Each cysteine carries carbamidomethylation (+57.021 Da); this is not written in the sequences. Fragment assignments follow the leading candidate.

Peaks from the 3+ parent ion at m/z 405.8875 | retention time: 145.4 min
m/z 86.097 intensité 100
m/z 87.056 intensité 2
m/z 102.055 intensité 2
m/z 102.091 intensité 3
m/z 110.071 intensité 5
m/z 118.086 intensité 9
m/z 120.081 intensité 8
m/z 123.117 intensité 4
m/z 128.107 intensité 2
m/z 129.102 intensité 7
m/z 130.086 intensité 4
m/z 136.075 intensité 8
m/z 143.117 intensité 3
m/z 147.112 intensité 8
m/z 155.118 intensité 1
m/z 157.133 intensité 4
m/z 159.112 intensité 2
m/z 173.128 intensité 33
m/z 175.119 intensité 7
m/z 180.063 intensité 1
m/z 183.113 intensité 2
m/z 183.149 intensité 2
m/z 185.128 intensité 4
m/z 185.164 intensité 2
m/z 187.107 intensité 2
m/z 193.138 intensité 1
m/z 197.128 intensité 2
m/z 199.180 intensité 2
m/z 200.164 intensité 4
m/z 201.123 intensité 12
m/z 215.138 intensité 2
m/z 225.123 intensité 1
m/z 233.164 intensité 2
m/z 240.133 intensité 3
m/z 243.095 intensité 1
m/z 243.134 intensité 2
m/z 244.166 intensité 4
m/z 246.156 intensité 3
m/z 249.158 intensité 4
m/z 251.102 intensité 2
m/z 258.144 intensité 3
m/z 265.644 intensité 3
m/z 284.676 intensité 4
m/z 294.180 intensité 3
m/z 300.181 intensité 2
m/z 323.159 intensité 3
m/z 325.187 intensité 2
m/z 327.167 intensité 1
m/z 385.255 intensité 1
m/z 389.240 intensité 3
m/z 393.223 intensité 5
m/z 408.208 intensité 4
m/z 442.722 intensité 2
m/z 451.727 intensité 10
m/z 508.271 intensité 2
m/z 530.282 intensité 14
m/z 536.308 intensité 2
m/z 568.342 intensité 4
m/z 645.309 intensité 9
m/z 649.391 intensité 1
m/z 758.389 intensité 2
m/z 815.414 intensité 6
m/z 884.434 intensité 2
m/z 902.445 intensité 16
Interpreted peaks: 175.119 (y(1)), 246.156 (y(2)), 393.223 (y(3)), 530.282 (y(4)), 265.644 (y(4)++), 645.309 (y(5)), 323.159 (y(5)++), 758.389 (y(6)), 815.414 (y(7)), 408.208 (y(7)++), 902.445 (y(8)), 451.727 (y(8)++), 508.271 (y(9)++), 201.123 (b(2)), 884.434 (y(8)-H2O), 442.722 (y(8)-H2O++), 183.113 (b(2)-H2O), 173.128 (a(2)), 240.133 (internal-LSG-H2O), 258.144 (internal-LSG), 86.097 (L/I immonium), 110.071 (H immonium), 120.081 (F immonium)
First choice: ISLSGIDHFAR [99%]
Monoisotopic mass: 1214.6408 Da
Mass error: -0.1 ppm
Intensity explained: 68%
Cleavages seen: 9 of 10
Neutral mass: 1214.641 Da

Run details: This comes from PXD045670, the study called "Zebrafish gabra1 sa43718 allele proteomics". Sample origin: Danio rerio. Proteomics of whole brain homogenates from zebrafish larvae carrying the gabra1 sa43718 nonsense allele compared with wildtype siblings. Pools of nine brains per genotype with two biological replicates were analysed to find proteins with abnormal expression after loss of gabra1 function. TCA precipitation, PreOmics iST tryptic digestion, C18 nanoLC (180 min gradient), Q Exactive Plus DDA top10 positive mode, label-free spectral counts. Sample conditions: material: whole brain homogenate. Proteins were subjected to digestion with trypsin.